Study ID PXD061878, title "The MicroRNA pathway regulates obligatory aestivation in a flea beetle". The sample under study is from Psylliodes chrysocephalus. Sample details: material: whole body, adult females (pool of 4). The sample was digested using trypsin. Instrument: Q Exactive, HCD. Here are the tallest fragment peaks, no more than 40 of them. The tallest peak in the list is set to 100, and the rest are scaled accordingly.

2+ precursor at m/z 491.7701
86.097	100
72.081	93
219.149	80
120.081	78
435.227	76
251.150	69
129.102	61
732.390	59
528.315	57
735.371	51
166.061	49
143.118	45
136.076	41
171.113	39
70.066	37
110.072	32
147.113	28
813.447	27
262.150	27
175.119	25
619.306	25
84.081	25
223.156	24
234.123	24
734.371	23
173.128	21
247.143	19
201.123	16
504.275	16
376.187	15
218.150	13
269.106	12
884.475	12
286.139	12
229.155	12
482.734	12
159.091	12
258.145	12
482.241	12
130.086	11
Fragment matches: Imm-L/I = 86.097, Imm-H = 110.072, y1 = 175.119, a2 = 223.156, b2 = 251.150, y2 = 262.150, y7 2+ = 435.227, y4 = 504.275, y5 = 619.306, y6 = 732.390
Possible sequences:
#1 IHLDIESR: 99%
Modifications: none
Monoisotopic mass: 981.5243 Da
Error: +1.3 ppm
Bonds covered: 6 of 7
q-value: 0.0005
Protein match: Alpha-2-macroglobulin receptor-associated protein (PSYICH_LOCUS12644, A0A9P0GIL1)
Organism: Psylliodes chrysocephalus
Measured neutral mass: 981.526 Da
Order not fixed by the main ion series: I5-E6